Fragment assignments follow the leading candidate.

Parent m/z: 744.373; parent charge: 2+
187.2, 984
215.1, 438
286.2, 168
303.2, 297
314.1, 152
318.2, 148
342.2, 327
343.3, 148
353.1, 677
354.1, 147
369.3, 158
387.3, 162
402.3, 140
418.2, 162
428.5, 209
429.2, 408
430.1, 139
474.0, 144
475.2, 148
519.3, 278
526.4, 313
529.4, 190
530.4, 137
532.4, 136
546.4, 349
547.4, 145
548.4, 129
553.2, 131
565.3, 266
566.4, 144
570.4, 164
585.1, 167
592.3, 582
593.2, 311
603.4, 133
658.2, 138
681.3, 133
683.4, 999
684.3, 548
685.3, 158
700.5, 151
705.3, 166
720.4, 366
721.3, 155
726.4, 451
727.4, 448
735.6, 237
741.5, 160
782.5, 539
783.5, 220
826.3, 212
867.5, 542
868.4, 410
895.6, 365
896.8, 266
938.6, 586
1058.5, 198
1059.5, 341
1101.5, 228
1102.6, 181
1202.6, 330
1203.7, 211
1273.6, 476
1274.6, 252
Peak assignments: {"187.2": "a2", "215.1": "b2", "286.2": "b3", "303.2": "y3", "369.3": "b4-H2O", "387.3": "b4", "418.2": "y4", "519.3": "y5", "532.4": "b5-H2O", "720.4": "y7", "721.3": "y7 M+1", "735.6": "precursor-H2O^2", "867.5": "y8", "938.6": "y9", "1101.5": "y10", "1102.6": "y10 M+1", "1202.6": "y11", "1203.7": "y11 M+1", "1273.6": "y12", "1274.6": "y12 M+1"}
Hits:
1. TIATYAFSNTN(deam)GVK (very high)
Molecular formula: C66H102N16O23
Monoisotopic mass: 1486.7304 Da
Matched intensity: 35%
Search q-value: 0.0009
Stretches of unproven order: T1-I2, S8-N9, G12-K14

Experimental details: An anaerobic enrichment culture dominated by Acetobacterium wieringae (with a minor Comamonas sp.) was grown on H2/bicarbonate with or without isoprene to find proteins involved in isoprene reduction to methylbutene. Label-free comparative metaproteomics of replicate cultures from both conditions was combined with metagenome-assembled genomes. The sample: organism: enrichment culture (Acetobacterium wieringae and Comamonas sp.); material: cells; medium: H2/bicarbonate minimal medium; treatment: isoprene; time: 10 days. Digestion protease: trypsin. Spectra from Orbitrap Fusion Lumos, fragmentation method HCD. Fragments were measured at unit resolution, so match them within 0.5 m/z.